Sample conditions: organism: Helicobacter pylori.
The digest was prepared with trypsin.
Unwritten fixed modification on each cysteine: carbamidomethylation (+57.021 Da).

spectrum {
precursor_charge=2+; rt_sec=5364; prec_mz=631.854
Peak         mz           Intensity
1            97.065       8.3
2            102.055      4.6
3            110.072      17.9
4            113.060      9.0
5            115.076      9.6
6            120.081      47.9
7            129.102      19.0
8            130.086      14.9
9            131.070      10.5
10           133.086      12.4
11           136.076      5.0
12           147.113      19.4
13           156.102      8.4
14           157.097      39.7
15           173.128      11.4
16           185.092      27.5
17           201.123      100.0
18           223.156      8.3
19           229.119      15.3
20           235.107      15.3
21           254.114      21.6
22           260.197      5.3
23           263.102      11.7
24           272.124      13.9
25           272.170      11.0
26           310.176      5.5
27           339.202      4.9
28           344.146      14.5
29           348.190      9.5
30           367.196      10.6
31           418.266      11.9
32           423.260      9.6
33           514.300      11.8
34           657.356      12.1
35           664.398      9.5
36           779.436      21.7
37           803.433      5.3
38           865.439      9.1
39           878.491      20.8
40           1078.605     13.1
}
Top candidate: SPSLVDFVSALK
Match probability: 99%
Chemical formula: C58H95N13O18
Monoisotopic mass: 1261.6918 Da
Cleavages seen: 8 of 11
Measured neutral mass: 1261.693 Da
Residues the ladder does not order: S1-P2, F7-V8, S9-A10
Annotated peaks: 147.11: y1+ +K, 260.20: y2+ +L, 418.27: y4+ +SA, 664.40: y6+ +FV, 779.44: y7+ +D, 878.49: y8+ +V, 1078.61: y10+ +SL, 185.09: b2+ +SP, 272.12: b3+ +S, 129.10: y1-H2O+, 130.09: y1-NH3+, 254.11: b3-H2O+, 367.20: b4-H2O+, 157.10: a2+, 173.13: int. SL-CO, 201.12: int. SL, 235.11: int. DF-CO, 263.10: int. DF, 120.08: immonium F